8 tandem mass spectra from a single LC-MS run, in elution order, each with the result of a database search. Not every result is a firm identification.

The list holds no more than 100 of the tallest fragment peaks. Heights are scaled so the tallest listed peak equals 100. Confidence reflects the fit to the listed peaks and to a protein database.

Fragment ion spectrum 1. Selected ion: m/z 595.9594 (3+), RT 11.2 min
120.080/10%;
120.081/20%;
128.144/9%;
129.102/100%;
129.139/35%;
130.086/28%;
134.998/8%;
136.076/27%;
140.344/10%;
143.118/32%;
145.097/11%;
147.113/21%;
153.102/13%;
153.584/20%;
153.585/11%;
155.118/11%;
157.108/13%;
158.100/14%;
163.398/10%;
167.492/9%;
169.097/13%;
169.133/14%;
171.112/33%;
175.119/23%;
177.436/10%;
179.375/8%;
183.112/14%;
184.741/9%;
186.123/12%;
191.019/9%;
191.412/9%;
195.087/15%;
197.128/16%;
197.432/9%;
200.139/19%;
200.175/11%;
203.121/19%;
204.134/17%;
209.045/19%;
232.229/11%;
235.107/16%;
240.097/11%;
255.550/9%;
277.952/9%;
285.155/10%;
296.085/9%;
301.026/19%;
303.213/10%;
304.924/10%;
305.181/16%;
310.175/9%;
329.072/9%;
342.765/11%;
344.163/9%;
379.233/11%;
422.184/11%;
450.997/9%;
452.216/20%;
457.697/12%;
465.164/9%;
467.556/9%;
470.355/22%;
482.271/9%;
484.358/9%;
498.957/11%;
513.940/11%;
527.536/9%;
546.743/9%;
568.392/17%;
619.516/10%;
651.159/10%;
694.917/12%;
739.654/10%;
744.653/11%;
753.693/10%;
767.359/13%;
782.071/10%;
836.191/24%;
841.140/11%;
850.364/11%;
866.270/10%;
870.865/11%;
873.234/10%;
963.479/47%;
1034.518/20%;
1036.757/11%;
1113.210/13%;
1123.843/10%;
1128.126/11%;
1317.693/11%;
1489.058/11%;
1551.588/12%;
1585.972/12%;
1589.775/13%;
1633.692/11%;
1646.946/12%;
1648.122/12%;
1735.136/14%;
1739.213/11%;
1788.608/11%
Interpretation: none found
Precursor neutral mass: 1784.856 Da

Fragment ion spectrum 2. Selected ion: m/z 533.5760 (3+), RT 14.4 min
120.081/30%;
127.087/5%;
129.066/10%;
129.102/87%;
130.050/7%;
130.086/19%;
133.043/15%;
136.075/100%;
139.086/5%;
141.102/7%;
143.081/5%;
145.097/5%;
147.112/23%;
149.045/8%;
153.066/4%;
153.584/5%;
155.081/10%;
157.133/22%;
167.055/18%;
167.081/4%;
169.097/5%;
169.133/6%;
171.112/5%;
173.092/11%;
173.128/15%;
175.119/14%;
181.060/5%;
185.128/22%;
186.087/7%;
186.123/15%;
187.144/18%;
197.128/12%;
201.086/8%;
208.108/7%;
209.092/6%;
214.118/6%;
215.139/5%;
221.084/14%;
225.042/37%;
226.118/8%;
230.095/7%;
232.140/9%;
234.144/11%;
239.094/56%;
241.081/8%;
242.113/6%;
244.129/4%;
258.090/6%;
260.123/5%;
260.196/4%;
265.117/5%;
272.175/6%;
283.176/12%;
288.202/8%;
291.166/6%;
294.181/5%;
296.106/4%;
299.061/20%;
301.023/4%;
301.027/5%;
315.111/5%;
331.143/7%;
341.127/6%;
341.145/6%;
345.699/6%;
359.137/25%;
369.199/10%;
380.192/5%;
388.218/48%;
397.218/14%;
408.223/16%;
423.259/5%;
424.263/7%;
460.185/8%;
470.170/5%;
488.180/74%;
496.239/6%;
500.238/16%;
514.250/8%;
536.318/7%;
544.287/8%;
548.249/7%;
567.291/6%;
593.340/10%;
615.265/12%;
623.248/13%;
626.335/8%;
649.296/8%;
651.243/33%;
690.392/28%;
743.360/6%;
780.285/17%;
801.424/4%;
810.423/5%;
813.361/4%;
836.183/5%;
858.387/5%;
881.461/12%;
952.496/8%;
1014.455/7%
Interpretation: unknown
Precursor neutral mass: 1597.706 Da

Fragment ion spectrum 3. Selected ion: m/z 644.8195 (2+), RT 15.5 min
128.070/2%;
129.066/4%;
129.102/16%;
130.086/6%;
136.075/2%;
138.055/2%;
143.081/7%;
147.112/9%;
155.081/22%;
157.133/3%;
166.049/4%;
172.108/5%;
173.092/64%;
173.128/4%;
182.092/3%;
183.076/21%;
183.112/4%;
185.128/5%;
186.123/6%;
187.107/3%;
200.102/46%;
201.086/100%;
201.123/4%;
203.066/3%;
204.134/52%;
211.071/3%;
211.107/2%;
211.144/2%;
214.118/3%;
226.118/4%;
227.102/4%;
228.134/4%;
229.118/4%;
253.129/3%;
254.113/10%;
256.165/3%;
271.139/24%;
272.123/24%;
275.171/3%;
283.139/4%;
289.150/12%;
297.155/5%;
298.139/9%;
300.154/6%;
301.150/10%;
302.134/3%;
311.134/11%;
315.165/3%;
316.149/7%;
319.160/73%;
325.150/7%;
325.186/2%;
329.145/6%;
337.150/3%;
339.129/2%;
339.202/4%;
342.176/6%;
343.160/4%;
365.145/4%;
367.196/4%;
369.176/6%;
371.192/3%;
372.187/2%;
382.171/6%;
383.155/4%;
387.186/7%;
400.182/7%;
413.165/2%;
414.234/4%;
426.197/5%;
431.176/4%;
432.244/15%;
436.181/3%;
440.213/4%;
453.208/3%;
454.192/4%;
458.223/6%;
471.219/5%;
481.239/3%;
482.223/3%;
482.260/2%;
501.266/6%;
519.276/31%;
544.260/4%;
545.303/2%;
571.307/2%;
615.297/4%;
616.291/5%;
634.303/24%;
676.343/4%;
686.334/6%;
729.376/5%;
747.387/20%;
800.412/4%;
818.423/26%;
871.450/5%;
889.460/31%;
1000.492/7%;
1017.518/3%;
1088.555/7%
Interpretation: unknown
Precursor neutral mass: 1287.624 Da

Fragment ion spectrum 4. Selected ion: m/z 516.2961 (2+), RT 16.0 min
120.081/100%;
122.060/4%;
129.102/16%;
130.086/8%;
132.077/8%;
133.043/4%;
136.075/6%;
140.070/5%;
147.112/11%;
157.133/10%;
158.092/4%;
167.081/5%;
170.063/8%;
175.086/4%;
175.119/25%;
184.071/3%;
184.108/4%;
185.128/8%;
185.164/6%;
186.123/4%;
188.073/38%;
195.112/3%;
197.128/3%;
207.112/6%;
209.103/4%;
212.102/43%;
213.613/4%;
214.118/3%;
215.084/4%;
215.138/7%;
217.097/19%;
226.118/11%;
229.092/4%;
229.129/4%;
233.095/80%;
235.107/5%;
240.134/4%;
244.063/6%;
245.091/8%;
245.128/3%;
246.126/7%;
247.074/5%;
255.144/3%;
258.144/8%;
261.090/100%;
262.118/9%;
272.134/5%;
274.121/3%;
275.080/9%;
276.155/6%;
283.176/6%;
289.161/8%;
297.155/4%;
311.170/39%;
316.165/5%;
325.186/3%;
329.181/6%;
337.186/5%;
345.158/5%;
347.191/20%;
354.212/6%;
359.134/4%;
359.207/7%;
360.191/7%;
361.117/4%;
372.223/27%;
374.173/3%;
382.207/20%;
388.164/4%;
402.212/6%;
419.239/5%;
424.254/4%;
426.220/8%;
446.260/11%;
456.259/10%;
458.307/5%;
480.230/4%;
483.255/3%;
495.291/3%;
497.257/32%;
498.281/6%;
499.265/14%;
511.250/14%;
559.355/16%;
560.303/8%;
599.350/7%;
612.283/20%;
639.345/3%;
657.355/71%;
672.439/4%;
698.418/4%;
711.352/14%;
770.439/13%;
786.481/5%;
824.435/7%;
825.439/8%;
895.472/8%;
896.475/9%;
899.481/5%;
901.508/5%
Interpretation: FSVVAGVPQK - 80%
Precursor neutral mass: 1030.578 Da
Matched peaks: {"imm(F)": 120.08, "y1-H2O": 129.10, "y1-NH3": 130.09, "y1": 147.11, "a2": 207.11, "b2-H2O": 217.10, "b2": 235.11, "y2-NH3": 258.14, "b3-H2O": 316.17, "y3-H2O": 354.21, "y3": 372.22, "y6": 599.35, "y7": 698.42}

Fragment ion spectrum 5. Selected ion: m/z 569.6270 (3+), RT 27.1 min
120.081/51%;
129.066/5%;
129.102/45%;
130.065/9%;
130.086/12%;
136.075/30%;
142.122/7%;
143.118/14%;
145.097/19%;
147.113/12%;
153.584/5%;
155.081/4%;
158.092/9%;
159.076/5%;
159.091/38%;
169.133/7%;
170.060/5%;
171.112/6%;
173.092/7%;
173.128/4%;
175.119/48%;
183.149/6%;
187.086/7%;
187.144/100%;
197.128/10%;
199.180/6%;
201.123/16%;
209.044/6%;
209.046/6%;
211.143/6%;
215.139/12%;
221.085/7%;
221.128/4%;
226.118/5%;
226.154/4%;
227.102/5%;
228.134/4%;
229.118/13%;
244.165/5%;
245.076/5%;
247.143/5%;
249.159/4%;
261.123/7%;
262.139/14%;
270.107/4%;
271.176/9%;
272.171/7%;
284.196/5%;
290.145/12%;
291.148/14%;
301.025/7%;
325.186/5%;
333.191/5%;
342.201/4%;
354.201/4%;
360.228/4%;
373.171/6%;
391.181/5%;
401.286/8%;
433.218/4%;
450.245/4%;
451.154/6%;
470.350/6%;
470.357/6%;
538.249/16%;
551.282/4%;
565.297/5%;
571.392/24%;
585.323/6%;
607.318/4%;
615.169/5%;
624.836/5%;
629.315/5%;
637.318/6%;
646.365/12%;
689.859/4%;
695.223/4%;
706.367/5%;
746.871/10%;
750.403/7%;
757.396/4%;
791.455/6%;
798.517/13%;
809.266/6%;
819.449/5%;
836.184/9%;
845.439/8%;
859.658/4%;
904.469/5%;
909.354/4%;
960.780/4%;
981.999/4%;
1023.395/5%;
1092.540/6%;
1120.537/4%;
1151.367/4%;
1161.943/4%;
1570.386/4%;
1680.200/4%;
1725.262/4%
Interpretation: none found
Precursor neutral mass: 1705.859 Da

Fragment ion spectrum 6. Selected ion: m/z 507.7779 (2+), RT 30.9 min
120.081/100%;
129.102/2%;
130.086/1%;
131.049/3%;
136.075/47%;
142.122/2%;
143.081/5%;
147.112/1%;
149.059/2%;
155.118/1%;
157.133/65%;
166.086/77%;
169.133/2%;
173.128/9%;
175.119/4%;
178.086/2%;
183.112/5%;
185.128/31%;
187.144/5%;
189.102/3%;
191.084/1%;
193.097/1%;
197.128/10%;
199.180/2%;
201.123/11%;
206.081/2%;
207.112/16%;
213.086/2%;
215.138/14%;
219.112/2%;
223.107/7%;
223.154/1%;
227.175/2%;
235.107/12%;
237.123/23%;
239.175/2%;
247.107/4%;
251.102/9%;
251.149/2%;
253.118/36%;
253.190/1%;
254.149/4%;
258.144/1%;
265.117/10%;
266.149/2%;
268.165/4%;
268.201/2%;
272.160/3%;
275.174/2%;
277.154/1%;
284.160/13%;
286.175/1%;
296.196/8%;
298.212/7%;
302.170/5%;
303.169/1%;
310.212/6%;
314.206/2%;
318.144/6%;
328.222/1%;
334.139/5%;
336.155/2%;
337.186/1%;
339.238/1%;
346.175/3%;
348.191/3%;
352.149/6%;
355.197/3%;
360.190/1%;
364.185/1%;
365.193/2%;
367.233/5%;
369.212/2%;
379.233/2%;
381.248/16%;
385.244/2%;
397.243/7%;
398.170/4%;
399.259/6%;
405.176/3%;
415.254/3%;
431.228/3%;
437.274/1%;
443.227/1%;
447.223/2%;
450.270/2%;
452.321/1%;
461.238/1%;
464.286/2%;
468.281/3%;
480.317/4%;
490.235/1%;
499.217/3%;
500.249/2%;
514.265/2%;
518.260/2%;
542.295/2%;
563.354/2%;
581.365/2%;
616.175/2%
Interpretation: AILTVTYSF - 65%
Precursor neutral mass: 1013.541 Da
Matched peaks: {"imm(F)": 120.08, "imm(Y)": 136.08, "a2": 157.13, "y1": 166.09, "TV-CO internal": 173.13, "TV-H2O internal": 183.11, "b2": 185.13, "LT-CO internal": 187.14, "LT-H2O internal": 197.13, "IL-CO internal": 199.18, "TV internal": 201.12, "LT internal": 215.14, "YS-CO internal": 223.11, "IL internal": 227.18, "y2-H2O": 235.11, "TY-CO internal": 237.12, "TY-H2O internal": 247.11, "YS internal": 251.10, "y2": 253.12, "TY internal": 265.12, "TVT-H2O internal": 284.16, "LTV-H2O internal": 296.20, "b3": 298.21, "TVT internal": 302.17, "ILT-H2O internal": 310.21, "LTV internal": 314.21, "ILT internal": 328.22, "TYS-H2O internal": 334.14, "VTY-H2O internal": 346.18, "TYS internal": 352.15, "VTY internal": 364.19, "b4-H2O": 381.25, "y3-H2O": 398.17, "b4": 399.26, "LTVT internal": 415.25, "b5-H2O": 480.32, "y4-H2O": 499.22, "b6-H2O": 581.37}

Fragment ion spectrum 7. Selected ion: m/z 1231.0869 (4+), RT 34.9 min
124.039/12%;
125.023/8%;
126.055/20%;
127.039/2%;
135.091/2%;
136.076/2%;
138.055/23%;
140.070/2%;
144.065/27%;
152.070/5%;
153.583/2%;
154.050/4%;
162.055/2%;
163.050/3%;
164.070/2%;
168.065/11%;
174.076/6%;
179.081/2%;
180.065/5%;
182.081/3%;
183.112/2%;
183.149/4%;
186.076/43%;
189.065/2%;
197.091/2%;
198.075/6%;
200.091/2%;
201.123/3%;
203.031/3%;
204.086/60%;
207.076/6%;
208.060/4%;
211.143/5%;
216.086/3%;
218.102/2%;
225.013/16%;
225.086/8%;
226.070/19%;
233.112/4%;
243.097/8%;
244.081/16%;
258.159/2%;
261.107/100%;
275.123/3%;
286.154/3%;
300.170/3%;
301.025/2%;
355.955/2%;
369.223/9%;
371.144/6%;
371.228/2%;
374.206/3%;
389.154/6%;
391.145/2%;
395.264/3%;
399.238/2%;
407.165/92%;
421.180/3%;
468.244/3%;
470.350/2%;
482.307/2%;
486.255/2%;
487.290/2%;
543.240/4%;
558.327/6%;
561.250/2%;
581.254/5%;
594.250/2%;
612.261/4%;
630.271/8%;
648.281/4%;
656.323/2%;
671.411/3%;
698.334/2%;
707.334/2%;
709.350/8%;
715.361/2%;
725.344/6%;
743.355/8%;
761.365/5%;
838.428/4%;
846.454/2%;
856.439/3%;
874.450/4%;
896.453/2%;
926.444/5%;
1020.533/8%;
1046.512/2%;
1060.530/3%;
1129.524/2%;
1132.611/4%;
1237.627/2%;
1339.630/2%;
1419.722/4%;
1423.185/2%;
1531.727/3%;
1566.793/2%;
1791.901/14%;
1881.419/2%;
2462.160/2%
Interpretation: no peptide assigned
Precursor neutral mass: 4920.318 Da

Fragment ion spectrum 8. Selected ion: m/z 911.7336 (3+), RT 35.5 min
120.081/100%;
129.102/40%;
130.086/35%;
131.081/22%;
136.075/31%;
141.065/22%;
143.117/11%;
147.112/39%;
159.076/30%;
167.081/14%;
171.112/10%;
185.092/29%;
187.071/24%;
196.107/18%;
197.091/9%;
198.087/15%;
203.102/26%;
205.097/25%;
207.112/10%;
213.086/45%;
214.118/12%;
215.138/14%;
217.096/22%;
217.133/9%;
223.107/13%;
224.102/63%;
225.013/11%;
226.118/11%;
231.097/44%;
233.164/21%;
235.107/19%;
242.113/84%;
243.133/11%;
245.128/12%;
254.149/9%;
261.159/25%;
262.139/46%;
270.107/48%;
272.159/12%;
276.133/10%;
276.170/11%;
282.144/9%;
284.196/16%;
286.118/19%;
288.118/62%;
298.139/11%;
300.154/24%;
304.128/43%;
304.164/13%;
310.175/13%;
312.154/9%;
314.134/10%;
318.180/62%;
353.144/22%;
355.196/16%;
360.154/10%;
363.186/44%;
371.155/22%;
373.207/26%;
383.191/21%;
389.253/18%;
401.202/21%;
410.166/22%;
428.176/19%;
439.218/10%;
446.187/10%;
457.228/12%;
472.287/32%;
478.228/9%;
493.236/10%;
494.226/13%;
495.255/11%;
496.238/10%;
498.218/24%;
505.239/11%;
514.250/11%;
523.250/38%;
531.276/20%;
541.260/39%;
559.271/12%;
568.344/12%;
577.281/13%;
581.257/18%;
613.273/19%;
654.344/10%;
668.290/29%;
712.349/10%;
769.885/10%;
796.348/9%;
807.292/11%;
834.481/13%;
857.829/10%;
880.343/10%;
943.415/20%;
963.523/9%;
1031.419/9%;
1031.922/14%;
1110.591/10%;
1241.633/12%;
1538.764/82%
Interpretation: unassigned
Precursor neutral mass: 2732.179 Da

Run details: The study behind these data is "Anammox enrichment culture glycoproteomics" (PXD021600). Species in the dataset: Candidatus Kuenenia stuttgartensis and Candidatus Brocadia sapporoensis. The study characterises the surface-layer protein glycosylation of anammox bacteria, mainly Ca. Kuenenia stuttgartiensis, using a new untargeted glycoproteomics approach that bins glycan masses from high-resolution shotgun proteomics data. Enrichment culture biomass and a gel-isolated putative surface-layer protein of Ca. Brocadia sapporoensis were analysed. The proteins had been digested by trypsin. MS instrument: Q Exactive | fragmentation: HCD.